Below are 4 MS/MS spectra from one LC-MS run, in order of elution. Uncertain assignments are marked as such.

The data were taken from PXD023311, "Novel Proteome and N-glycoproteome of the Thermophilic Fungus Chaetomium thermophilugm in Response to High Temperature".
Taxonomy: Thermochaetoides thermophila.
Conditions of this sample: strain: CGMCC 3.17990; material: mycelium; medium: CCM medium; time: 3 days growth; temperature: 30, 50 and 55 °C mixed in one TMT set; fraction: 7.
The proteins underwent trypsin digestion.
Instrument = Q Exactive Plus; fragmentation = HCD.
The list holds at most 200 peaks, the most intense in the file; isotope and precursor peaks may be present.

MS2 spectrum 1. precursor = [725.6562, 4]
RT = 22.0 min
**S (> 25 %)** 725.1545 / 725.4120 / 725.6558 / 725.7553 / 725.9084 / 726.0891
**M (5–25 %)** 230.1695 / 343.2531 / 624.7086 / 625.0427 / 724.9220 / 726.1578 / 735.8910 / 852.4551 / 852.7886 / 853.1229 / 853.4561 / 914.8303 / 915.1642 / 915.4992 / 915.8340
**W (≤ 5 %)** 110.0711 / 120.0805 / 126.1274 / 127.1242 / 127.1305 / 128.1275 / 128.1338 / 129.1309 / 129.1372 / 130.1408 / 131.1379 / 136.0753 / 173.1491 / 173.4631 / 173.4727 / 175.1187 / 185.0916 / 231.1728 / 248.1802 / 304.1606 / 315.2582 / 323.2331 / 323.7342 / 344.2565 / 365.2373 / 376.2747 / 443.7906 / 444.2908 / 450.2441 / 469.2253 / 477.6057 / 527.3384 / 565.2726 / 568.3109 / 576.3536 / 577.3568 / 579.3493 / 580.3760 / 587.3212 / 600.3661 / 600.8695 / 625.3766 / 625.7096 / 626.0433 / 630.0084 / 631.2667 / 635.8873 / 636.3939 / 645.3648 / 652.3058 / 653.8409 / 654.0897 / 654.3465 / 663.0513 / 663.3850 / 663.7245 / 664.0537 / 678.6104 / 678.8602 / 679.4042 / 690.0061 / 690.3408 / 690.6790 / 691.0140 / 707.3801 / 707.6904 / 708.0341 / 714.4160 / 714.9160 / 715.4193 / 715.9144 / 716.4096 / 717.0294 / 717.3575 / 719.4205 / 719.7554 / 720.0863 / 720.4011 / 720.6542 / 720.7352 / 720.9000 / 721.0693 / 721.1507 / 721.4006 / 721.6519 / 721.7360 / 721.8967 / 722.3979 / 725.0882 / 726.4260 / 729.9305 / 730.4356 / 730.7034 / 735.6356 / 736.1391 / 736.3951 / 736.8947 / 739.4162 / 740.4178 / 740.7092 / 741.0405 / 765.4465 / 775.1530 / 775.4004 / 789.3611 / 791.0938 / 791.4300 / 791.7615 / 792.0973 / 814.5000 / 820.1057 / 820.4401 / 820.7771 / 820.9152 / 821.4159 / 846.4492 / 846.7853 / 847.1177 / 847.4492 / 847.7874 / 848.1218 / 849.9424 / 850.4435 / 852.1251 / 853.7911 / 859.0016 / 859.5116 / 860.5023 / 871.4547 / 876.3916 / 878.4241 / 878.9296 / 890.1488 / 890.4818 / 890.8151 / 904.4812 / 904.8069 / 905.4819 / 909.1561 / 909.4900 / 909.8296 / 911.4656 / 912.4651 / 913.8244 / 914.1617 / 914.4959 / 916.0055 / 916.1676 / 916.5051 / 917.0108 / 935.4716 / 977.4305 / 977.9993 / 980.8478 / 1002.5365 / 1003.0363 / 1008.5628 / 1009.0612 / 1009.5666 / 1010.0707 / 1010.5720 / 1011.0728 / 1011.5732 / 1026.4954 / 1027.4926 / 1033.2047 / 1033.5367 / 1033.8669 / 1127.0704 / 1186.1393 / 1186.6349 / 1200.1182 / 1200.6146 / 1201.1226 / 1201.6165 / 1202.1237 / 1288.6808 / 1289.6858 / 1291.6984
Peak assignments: {"376.2747": "y1", "323.2331": "y3^2", "600.3661": "y9^2", "714.4160": "y11^2", "624.7086": "y13^3", "663.0513": "y14^3", "720.4011": "y16^3", "1186.1393": "y18^2", "791.0938": "y18^3", "820.1057": "y19^3", "852.4551": "y20^3", "343.2531": "b1", "527.3384": "b3", "739.4162": "b5", "911.4656": "b7", "1026.4954": "b8", "735.8910": "b10^2", "849.9424": "b12^2", "1127.0704": "b18^2", "814.5000": "y5-NH3", "315.2582": "a1", "720.6542": "p-H2O^4", "725.1545": "p^4", "185.0916": "int(PS)", "230.1695": "tag ion", "126.1274": "reporter", "127.1242": "reporter", "127.1305": "reporter", "128.1275": "reporter", "128.1338": "reporter", "129.1309": "reporter", "129.1372": "reporter", "130.1408": "reporter", "131.1379": "reporter", "231.1728": "tag ion iso1", "323.7342": "y3^2 iso1", "344.2565": "b1 iso1", "600.8695": "y9^2 iso1", "625.0427": "y13^3 iso1", "625.3766": "y13^3 iso2", "625.7096": "y13^3 iso3", "663.3850": "y14^3 iso1", "663.7245": "y14^3 iso2", "664.0537": "y14^3 iso3", "714.9160": "y11^2 iso1", "715.4193": "y11^2 iso2", "715.9144": "y11^2 iso3", "720.7352": "y16^3 iso1", "720.9000": "p-H2O^4 iso1", "721.0693": "y16^3 iso2", "721.1507": "p-H2O^4 iso2", "721.4006": "p-H2O^4 iso3", "725.4120": "p^4 iso1", "736.3951": "b10^2 iso1", "736.8947": "b10^2 iso2", "740.4178": "b5 iso1", "791.4300": "y18^3 iso1", "791.7615": "y18^3 iso2", "792.0973": "y18^3 iso3", "820.4401": "y19^3 iso1", "820.7771": "y19^3 iso2", "850.4435": "b12^2 iso1", "852.7886": "y20^3 iso1", "853.1229": "y20^3 iso2", "853.4561": "y20^3 iso3", "912.4651": "b7 iso1", "1027.4926": "b8 iso1", "1186.6349": "y18^2 iso1"}
Leading candidate: (tmt)-LPSPDGDDSK(tmt)PMPSAIGELRK(tmt) picked at isotope +2
Confidence in the match: firm, 99%
Formula: C118[13C]12H216N29[15N]3O39S
Theoretical neutral mass: 2896.5937 Da

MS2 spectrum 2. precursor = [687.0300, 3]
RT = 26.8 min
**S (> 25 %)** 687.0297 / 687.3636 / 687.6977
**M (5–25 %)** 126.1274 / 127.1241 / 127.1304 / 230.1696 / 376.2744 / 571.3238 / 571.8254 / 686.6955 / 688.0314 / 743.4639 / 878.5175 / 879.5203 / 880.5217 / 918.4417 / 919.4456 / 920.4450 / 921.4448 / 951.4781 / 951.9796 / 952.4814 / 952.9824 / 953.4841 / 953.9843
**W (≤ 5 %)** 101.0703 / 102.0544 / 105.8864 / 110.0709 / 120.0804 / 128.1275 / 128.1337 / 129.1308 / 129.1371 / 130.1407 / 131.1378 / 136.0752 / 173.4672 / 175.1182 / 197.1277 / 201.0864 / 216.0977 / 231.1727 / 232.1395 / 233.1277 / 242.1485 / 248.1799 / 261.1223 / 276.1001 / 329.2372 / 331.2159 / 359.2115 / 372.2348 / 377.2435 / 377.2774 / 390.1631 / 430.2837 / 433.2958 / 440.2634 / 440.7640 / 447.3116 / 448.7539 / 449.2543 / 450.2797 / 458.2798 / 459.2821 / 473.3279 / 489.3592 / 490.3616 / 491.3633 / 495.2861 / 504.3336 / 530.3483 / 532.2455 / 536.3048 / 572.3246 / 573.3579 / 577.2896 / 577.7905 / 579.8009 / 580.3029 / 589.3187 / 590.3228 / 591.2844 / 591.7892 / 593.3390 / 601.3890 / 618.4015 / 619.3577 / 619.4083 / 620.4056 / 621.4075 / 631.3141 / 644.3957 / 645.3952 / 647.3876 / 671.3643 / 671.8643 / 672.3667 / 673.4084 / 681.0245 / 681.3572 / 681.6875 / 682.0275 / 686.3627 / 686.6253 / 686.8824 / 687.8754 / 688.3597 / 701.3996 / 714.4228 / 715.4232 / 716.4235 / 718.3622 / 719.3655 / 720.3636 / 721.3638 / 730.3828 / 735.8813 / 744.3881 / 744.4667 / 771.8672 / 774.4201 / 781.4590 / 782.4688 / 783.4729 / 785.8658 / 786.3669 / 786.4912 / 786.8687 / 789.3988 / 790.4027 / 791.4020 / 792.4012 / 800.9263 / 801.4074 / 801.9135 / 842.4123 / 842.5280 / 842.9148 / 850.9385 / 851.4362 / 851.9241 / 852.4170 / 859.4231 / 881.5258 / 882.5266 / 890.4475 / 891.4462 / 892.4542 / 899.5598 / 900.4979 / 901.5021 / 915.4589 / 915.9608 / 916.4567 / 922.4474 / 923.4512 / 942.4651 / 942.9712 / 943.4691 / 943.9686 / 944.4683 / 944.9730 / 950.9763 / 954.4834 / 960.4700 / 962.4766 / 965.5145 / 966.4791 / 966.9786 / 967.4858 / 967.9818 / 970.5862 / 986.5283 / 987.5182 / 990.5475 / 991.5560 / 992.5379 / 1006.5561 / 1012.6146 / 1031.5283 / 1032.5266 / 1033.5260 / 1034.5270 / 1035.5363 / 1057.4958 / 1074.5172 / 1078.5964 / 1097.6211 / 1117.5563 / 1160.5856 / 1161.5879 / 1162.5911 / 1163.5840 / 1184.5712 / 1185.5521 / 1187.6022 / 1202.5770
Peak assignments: no assignments
Leading candidate: no peptide assigned

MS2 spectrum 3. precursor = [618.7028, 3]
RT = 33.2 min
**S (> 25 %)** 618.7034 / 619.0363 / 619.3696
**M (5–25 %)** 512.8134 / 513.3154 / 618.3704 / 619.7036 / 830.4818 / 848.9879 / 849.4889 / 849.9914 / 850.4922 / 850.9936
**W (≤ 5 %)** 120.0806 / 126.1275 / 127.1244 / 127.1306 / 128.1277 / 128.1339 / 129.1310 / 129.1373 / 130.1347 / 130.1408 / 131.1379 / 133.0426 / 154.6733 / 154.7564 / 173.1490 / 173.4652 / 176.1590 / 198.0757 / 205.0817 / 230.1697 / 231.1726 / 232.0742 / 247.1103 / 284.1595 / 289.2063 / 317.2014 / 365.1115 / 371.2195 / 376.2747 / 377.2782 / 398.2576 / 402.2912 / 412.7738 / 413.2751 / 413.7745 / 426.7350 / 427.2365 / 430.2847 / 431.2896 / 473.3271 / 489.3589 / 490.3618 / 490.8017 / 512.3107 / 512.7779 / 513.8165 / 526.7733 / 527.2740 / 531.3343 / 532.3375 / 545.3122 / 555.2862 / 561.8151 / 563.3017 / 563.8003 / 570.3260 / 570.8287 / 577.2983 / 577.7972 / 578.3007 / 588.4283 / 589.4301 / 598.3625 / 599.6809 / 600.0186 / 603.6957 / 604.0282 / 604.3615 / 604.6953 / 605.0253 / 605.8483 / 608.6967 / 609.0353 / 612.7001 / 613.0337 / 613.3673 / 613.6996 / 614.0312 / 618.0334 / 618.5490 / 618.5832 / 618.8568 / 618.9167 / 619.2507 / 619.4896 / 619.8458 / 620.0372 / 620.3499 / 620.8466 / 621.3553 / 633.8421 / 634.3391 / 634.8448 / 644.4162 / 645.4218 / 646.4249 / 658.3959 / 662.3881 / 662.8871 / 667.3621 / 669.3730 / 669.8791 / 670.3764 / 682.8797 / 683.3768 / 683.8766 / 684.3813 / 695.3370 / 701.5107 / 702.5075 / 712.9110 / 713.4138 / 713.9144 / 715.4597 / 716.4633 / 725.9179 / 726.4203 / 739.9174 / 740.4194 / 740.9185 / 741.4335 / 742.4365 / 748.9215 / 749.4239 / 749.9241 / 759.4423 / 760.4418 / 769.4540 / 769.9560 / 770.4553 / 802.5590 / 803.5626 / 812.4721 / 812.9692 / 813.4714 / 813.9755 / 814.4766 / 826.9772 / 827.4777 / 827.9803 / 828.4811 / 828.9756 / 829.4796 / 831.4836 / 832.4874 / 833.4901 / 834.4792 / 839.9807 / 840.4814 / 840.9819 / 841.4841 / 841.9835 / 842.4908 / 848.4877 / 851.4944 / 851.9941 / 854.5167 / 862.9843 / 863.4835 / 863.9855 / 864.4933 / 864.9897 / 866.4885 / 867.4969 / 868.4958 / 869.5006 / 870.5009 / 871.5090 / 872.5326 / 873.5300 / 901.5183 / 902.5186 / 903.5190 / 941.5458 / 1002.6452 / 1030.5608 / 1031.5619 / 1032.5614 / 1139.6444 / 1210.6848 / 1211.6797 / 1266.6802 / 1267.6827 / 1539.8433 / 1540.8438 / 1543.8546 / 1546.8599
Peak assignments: {"376.2747": "y1", "489.3589": "y2", "588.4283": "y3", "701.5107": "y4", "802.5590": "y5", "512.8134": "y7^2", "1139.6444": "y8", "570.3260": "y8^2", "1210.6848": "y9", "605.8483": "y9^2", "662.3881": "y10^2", "712.9110": "y11^2", "769.4540": "y12^2", "317.2014": "b1", "430.2847": "b2", "531.3343": "b3", "644.4162": "b4", "715.4597": "b5", "830.4818": "b6", "901.5183": "b7", "1266.6802": "b10", "561.8151": "y8-NH3^2", "812.4721": "b6-H2O", "289.2063": "a1", "402.2912": "a2", "612.7001": "p-H2O^3", "618.7034": "p^3", "230.1697": "tag ion", "126.1275": "reporter", "127.1244": "reporter", "127.1306": "reporter", "128.1277": "reporter", "128.1339": "reporter", "129.1310": "reporter", "129.1373": "reporter", "130.1347": "reporter", "130.1408": "reporter", "131.1379": "reporter", "231.1726": "tag ion iso1", "377.2782": "y1 iso1", "431.2896": "b2 iso1", "490.3618": "y2 iso1", "513.3154": "y7^2 iso1", "513.8165": "y7^2 iso2", "532.3375": "b3 iso1", "570.8287": "y8^2 iso1", "589.4301": "y3 iso1", "613.0337": "p-H2O^3 iso1", "613.3673": "p-H2O^3 iso2", "613.6996": "p-H2O^3 iso3", "619.0363": "p^3 iso1", "619.3696": "p^3 iso2", "619.7036": "p^3 iso3", "645.4218": "b4 iso1", "646.4249": "b4 iso2", "662.8871": "y10^2 iso1", "702.5075": "y4 iso1", "713.4138": "y11^2 iso1", "713.9144": "y11^2 iso2", "716.4633": "b5 iso1", "769.9560": "y12^2 iso1", "770.4553": "y12^2 iso2", "803.5626": "y5 iso1", "831.4836": "b6 iso1", "832.4874": "b6 iso2", "833.4901": "b6 iso3", "902.5186": "b7 iso1", "903.5190": "b7 iso2", "1211.6797": "y9 iso1", "1267.6827": "b10 iso1"}
Leading candidate: (tmt)-SLTLADAETLVLK(tmt) with a sodium ion in place of a proton (+21.982 Da); the site is not settled
Confidence in the match: good, 90%

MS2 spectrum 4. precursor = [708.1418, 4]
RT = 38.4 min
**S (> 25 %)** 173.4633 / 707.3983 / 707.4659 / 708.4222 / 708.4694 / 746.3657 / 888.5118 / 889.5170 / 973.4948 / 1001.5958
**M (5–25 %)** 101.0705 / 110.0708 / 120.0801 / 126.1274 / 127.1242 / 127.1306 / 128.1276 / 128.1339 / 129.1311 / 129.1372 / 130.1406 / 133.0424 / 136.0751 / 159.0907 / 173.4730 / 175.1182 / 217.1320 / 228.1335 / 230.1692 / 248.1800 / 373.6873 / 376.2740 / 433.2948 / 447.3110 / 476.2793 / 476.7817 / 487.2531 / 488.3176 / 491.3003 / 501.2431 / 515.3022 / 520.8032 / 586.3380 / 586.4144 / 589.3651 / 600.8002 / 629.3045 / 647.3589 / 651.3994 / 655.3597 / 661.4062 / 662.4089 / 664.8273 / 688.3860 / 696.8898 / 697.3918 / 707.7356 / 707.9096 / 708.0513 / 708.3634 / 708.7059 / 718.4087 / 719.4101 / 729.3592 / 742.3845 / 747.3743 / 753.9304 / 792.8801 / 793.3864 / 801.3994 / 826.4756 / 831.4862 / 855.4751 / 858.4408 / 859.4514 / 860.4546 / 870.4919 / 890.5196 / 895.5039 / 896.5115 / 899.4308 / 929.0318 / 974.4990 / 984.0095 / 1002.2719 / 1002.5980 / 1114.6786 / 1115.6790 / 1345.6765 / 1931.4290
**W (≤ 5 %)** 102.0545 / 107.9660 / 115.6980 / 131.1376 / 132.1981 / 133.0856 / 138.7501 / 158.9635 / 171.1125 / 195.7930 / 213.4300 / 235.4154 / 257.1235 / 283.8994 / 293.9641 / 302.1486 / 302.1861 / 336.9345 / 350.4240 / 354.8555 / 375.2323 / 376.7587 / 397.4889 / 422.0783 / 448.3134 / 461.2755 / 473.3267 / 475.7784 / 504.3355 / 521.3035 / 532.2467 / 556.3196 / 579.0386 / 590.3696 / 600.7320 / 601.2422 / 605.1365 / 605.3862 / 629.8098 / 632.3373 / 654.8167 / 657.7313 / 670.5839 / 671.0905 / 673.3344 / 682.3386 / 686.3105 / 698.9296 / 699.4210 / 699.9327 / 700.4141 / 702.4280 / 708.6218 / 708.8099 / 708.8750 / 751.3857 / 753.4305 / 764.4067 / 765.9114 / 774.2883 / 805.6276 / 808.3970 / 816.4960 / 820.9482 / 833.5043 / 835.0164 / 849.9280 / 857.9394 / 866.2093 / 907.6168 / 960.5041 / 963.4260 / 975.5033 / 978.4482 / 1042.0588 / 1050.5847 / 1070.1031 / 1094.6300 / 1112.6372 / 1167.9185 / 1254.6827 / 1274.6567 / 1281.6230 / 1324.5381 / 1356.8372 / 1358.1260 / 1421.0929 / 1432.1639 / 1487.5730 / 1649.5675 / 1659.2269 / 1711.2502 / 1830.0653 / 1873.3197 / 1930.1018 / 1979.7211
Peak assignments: {"175.1182": "y1", "375.2323": "y3", "488.3176": "y4", "589.3651": "y5", "718.4087": "y6", "831.4862": "y7", "888.5118": "y8", "1001.5958": "y9", "1114.6786": "y10", "515.3022": "b3", "586.3380": "b4", "746.3657": "b5", "859.4514": "b6", "973.4948": "b7", "1345.6765": "b11", "605.3862": "y11-H2O^2", "257.1235": "int(GAQ)", "302.1486": "int(PFG)", "501.2431": "int(PFGAQ)", "629.3045": "int(PFGAQQ)", "101.0705": "imm. Q", "102.0545": "imm. E", "120.0801": "imm. F", "133.0424": "imm. C(cam)", "230.1692": "tag ion", "126.1274": "reporter", "127.1242": "reporter", "127.1306": "reporter", "128.1276": "reporter", "128.1339": "reporter", "129.1311": "reporter", "129.1372": "reporter", "130.1406": "reporter", "131.1376": "reporter", "590.3696": "y5 iso1", "719.4101": "y6 iso1", "747.3743": "b5 iso1", "860.4546": "b6 iso1", "889.5170": "y8 iso1", "890.5196": "y8 iso2", "974.4990": "b7 iso1", "975.5033": "b7 iso2", "1002.5980": "y9 iso1", "1115.6790": "y10 iso1"}
Leading candidate: (tmt)-DLGAC(cam)LNPFGAQQLLLGLETLSLR picked at isotope +1
Confidence in the match: firm, 99%
Formula: C123[13C]4H211N32[15N]O37S
Theoretical neutral mass: 2827.5469 Da